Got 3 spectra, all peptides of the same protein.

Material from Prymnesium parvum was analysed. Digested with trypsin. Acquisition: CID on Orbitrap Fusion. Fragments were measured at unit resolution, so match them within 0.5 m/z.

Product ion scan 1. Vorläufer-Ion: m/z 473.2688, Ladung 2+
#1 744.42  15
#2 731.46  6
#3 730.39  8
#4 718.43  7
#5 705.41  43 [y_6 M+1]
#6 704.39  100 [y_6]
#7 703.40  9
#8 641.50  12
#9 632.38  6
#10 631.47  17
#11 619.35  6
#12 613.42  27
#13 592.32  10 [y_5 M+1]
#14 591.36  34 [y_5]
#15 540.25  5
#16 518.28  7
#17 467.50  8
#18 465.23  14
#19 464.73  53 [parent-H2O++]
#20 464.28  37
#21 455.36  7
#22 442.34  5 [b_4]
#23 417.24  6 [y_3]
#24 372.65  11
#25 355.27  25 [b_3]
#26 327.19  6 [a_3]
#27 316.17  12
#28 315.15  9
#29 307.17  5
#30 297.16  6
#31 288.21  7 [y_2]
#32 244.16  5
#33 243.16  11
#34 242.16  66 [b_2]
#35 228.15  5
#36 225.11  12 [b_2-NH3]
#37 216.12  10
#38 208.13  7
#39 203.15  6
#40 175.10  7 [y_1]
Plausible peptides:
* LQLSSELR - 0.99

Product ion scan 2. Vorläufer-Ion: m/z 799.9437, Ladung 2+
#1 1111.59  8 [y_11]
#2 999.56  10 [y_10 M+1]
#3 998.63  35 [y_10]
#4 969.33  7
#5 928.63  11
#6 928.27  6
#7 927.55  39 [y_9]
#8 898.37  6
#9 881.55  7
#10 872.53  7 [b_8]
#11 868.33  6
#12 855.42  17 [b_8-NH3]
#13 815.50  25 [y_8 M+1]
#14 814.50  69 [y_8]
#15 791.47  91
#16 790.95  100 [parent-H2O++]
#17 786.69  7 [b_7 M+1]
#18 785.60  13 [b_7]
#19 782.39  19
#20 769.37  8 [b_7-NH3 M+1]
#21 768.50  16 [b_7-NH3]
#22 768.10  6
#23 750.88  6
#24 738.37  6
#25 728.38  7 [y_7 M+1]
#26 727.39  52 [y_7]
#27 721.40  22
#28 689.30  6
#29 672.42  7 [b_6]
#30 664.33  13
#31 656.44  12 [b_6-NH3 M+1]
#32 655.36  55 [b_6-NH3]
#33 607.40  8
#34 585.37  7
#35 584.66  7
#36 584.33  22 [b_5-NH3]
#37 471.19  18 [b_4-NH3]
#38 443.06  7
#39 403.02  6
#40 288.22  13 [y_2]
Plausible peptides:
* QPVYLALSPEAAALR - 0.99

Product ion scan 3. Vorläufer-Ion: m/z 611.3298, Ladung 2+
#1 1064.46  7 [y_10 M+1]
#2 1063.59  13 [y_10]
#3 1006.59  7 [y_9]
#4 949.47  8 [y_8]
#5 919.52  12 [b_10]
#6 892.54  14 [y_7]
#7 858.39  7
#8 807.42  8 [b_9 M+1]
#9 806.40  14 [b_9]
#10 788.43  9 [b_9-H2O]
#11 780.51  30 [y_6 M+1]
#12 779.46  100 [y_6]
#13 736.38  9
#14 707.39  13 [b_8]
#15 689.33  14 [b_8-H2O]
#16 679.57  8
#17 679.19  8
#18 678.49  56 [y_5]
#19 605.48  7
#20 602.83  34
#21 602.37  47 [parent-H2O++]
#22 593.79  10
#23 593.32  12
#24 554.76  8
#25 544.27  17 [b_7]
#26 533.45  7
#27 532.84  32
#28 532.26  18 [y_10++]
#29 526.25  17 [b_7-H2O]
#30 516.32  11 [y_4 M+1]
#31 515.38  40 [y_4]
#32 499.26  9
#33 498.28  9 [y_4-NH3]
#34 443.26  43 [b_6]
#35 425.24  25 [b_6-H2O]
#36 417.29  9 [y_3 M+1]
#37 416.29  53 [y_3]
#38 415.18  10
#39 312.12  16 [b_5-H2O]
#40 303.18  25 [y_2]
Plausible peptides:
* SAGGGLTYVLQR - 0.99

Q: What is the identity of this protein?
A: Peptidase M50 domain-containing protein (AB1Y20_015797, A0AB34JYX0).

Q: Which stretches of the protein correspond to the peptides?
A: SAGGGLTYVLQR (146-157), LQLSSELR (218-225), QPVYLALSPEAAALR (250-264).

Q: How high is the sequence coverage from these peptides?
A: A total of 35 of 567 residues (6%).